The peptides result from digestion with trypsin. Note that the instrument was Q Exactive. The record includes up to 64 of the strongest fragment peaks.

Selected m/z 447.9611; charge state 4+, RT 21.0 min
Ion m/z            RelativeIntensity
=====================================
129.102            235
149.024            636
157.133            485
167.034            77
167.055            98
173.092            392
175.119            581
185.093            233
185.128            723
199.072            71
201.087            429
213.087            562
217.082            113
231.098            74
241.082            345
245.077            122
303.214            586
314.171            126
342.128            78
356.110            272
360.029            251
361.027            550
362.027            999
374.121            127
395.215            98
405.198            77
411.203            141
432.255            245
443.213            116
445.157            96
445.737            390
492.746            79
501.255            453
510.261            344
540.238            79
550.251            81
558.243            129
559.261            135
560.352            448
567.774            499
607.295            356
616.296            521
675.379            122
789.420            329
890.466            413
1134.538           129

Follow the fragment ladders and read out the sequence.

A neutral mass of 1787.815 Da follows from the precursor at m/z 447.9611 with charge 4+.

The y ions, taken from the C-terminus, build up from water plus a proton (19.018):
y1 175.119: +156.101 = R
y2 303.214: +128.095 = K
y3 432.255: +129.041 = E
y4 560.352: +128.097 = K
y5 675.379: +115.027 = D
y6 789.420: +114.041 = N
y7 890.466: +101.046 = T
y9 1134.538: +244.072 = a gap, perhaps D + E, or M(+15.99) + P
Step from the last y ion to MH+: 654.28 = an unassigned stretch

Here is the b series, read from the N-terminus and starting from a proton (1.007):
b2 185.128: +184.121 = a gap, perhaps A + L/I
b3 314.171: +129.043 = E
b4 443.213: +129.042 = E
b5 558.243: +115.030 = D

From b 558.243, y 1134.538 and the neutral mass: 97.05 = P

Putting the steps together: <184.121>EEDP<244.072>TNDKEKR. This is not a full sequence.

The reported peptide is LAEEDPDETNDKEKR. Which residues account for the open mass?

184.121: LA, 184.121 by calculation
244.072: DE, 244.070 by calculation
The whole peptide comes to 1787.817 Da, against 1787.815 measured.

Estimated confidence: 0.99
Matched peaks: 157.13: a2+; 173.09: internal AE-CO; 175.12: y1+; 185.09: internal DP-CO; 185.13: b2+; 201.09: internal AE; 213.09: internal DP; 217.08: internal ED-CO; 231.10: internal ET; 245.08: internal ED; 303.21: y2+; 314.17: b3+; 342.13: internal EDP; 356.11: internal EED-H2O; 374.12: internal EED; 395.22: y6++; 411.20: y10+++; 432.26: y3+; 443.21: b4+; 445.16: internal AEED; 445.74: y7++; 501.26: y8-H2O++; 510.26: y8++; 540.24: b5-H2O+; 558.24: b5+; 560.35: y4+; 567.77: y9++; 607.30: y10-H2O++; 616.30: y10++; 675.38: y5+; 789.42: y6+; 890.47: y7+; 1134.54: y9+